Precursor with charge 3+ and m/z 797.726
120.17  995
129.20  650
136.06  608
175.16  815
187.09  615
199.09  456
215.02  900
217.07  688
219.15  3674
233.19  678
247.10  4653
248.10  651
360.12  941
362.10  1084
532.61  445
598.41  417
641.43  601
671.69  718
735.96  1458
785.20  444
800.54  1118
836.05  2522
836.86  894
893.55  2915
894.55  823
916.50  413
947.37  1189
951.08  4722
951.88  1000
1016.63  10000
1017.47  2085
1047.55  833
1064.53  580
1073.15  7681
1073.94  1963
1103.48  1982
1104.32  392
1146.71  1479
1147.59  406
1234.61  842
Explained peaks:
- 175.16: y1 +R
- 1064.53: y8
- 598.41: y9++ +M
- 671.69: y10++ +F
- 735.96: y11++ +Q
- 800.54: y12++ +E
- 836.05: y13++ +A
- 893.55: y14++ +D
- 951.08: y15++ +D
- 1016.63: y16++ +M
- 1073.15: y17++ +I
- 1146.71: y18++ +F
- 247.10: b2 +VF
- 360.12: b3 +I
- 1047.55: y8-NH3
- 219.15: a2
- 120.17: imm. F
- 136.06: imm. Y
Assignment: VFIMDDAEQFMPNYLRFVR
ID confidence: near certain
Theoretical neutral mass: 2390.1551 Da
Bonds covered: 12 of 18
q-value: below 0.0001
Precursor neutral mass: 2390.156 Da
Order taken from the database: P12-V18

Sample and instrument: Proteins were subjected to digestion with trypsin. Tandem mass spectra were obtained on Orbitrap Fusion by means of HCD fragmentation. The fragment scans are low resolution (about ±0.5 m/z).